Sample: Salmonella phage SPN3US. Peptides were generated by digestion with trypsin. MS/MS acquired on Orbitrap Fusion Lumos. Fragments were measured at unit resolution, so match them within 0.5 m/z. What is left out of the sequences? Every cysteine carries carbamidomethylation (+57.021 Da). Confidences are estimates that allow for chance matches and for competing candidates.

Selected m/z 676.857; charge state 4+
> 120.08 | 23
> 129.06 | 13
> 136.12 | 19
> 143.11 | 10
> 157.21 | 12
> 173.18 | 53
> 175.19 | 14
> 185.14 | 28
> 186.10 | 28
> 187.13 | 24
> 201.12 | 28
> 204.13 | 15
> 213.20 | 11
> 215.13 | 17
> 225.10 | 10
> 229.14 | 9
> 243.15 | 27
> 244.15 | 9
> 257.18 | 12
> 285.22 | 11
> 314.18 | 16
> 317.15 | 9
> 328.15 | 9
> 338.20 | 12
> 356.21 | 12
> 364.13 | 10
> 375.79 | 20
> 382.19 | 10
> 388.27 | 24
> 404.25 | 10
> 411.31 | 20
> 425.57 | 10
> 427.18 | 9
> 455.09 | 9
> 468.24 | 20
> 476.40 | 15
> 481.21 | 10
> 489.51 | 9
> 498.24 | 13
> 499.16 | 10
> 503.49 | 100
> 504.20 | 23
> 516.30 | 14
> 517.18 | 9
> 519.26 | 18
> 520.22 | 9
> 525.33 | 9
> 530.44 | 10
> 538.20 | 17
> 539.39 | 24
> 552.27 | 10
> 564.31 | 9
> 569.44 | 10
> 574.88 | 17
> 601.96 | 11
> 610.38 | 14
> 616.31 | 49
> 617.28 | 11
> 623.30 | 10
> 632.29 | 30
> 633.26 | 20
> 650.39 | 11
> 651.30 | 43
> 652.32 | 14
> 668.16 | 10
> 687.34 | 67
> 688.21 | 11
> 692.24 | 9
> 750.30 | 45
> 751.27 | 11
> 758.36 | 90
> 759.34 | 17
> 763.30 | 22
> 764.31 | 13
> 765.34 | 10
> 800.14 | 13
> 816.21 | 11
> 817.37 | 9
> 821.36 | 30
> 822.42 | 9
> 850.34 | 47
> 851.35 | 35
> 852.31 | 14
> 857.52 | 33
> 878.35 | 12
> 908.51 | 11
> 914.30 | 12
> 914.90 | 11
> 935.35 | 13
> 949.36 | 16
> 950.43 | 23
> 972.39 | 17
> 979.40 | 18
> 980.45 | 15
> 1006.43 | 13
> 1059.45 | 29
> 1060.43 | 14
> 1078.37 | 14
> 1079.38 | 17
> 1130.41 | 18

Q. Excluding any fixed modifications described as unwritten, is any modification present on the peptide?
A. No, none.

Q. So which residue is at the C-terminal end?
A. R (arginine).

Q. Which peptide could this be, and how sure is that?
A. SHLAELVANAAAAINQASDVAALDNVR (0.99)

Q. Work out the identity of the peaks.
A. 175.19 [y1]; 225.10 [b2]; 338.20 [b3]; 375.79 [b7 2+]; 388.27 [y3]; 411.31 [b8 2+]; 468.24 [b9 2+]; 538.20 [b5]; 539.39 [b11 2+]; 574.88 [b12 2+]; 610.38 [b13 2+]; 616.31 [y5]; 617.28 [y5 isotope]; 651.30 [b6]; 652.32 [b6 isotope]; 687.34 [y6]; 688.21 [y6 isotope]; 750.30 [b7]; 751.27 [b7 isotope]; 758.36 [y7]; 759.34 [y7 isotope]; 821.36 [b8]; 822.42 [b8 isotope]; 850.34 [y17 2+]; 857.52 [y8]; 935.35 [b9]; 972.39 [y9]; 1006.43 [b10]; 1059.45 [y10]; 1060.43 [y10 isotope]

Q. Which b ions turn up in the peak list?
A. b2, b3, b5, b6, b7, b8, b9, b10, b11, b12 and b13.